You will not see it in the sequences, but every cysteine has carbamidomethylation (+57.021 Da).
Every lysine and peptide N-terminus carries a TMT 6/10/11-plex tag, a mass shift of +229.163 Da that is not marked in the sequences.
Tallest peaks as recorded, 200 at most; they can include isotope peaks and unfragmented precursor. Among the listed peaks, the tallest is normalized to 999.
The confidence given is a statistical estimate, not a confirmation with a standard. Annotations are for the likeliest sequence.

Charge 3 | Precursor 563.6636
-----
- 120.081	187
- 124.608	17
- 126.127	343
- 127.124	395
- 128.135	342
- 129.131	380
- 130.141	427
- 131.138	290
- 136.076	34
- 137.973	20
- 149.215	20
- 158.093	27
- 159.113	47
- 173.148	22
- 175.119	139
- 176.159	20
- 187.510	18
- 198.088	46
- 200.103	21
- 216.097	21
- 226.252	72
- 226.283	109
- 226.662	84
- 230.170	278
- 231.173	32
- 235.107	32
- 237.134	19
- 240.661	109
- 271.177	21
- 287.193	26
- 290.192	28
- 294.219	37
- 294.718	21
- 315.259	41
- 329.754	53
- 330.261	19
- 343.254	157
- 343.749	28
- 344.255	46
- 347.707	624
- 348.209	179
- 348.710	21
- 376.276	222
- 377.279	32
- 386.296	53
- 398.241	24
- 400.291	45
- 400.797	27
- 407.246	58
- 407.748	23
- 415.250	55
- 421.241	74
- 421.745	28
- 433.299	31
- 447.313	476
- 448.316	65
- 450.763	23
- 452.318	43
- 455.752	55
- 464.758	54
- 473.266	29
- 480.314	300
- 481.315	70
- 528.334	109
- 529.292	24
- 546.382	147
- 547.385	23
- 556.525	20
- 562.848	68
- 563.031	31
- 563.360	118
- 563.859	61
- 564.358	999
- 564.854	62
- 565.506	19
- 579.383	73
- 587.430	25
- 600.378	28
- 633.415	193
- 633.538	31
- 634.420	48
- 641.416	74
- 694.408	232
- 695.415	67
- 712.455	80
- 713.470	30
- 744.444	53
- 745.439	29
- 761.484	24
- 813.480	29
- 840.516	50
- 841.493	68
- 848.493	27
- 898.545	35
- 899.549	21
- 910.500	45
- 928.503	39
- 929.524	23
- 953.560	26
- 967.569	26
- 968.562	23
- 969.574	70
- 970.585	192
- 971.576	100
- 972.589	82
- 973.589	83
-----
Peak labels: y(1) at 376.276; y(2) at 447.313; y(3) at 546.382; y(4) at 633.415; y(6) at 848.493; b(1) at 343.254; b(2) at 480.314; b(2) 2+ at 240.661; b(3) at 579.383; b(3) 2+ at 290.192; b(4) at 694.408; b(4) 2+ at 347.707; b(5) 2+ at 421.241; b(6) at 928.503; b(6) 2+ at 464.758; y(5)-NH3 at 744.444; b(6)-H2O at 910.500; b(6)-H2O 2+ at 455.752; a(1) at 315.259; a(2) at 452.318; internal SQ-H2O at 198.088; internal SQ at 216.097; internal FS at 235.107; internal HV at 237.134; F immonium at 120.081; whole tag at 230.170; reporter ion at 126.127; reporter ion at 127.124; reporter ion at 128.135; reporter ion at 129.131; reporter ion at 130.141; reporter ion at 131.138; whole tag M+1 at 231.173; b(1) M+1 at 344.255; b(4) 2+ M+1 at 348.209; b(4) 2+ M+2 at 348.710; y(1) M+1 at 377.279; b(5) 2+ M+1 at 421.745; y(2) M+1 at 448.316; b(2) M+1 at 481.315; y(3) M+1 at 547.385; y(4) M+1 at 634.420; b(4) M+1 at 695.415
ID: IHVDFSQSVAK
Probability correct: 0.99
PTMs: only the fixed ones | Monoisotopic mass: 1687.9663 Da | Intensity explained: 62% | Bonds covered: 10 of 10 | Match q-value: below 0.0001 | Protein match: Peptidyl-prolyl cis-trans isomerase-like 4 (PPIL4, Q8WUA2) | Residues: 311-321 | Order taken from the database: none

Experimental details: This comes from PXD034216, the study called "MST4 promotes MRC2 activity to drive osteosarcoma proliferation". The specimen is from Homo sapiens. The digesting enzyme was trypsin. The instrument was Orbitrap Fusion, and the fragmentation method was HCD.